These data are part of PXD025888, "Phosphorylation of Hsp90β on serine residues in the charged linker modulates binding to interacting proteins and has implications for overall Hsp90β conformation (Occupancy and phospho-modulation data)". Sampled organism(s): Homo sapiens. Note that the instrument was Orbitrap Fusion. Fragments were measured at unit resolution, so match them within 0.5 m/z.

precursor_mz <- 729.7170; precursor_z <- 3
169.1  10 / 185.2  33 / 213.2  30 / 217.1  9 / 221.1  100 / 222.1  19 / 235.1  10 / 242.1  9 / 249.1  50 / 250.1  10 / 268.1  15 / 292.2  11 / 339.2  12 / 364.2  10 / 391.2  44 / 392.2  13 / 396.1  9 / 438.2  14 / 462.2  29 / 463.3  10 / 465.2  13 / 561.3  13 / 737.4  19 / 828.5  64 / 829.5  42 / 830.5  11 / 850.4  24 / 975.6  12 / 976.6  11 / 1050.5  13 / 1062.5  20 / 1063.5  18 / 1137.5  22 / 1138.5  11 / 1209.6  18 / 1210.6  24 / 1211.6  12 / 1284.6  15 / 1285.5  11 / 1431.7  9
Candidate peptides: none found
Neutral mass: 2186.129 Da